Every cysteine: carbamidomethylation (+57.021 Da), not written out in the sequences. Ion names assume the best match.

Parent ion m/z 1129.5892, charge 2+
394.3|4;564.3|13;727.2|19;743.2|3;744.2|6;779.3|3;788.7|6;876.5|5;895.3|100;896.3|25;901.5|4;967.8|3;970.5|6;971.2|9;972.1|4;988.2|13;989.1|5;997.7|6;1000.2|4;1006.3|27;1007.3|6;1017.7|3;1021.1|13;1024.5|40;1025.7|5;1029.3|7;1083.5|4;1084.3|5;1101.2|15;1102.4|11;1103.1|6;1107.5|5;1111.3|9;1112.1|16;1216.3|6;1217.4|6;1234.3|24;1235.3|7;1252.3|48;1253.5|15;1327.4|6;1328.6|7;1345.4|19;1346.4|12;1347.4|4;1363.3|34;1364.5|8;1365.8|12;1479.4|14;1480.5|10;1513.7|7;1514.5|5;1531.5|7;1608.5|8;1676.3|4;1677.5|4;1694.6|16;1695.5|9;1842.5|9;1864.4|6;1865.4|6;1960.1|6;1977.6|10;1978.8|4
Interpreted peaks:
y3: 394.3
y5: 564.3
y6: 727.2
y8: 895.3
y9: 1024.5
y11: 1252.3
y12: 1365.8
y13: 1479.4
y14: 1608.5
y16: 1842.5
y18++: 1029.3
b7: 779.3
b9: 1006.3
b11: 1234.3
b12: 1363.3
b14: 1531.5
b15: 1694.6
b18: 1977.6
b9-H2O: 988.2
b10-H2O: 1101.2
b11-H2O: 1216.3
b12-H2O: 1345.4
b14-H2O: 1513.7
y8 isotope: 896.3
b9-H2O isotope: 989.1
y9 isotope: 1025.7
b11 isotope: 1235.3
y11 isotope: 1253.5
b12 isotope: 1364.5
y13 isotope: 1480.5
b15 isotope: 1695.5
b18 isotope: 1978.8
What it could be:
- SLSQSFENLLDEPAYGLIQK(+6)	0.99
Mass error: +2.9 ppm; Matched intensity: 73%; Protein: TBC1 domain family member 15 (Tbc1d15, Q9CXF4); Species: Mus musculus; Order not shown by the fragments: S1-L2, S3-Q4, S5-F6, L10-D11, P13-A14, G16-L17, Q19-K20

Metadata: The sample is from Mus musculus. Sample details: strain: TtT/GF; material: cultured cells; silac mix: vehicle (light) and SB431542 TGFβ receptor I inhibitor (heavy); fraction: fraction 3. Protein digestion was performed with trypsin. The instrument in this experiment was LTQ Orbitrap. The fragment scans are low resolution (about ±0.5 m/z).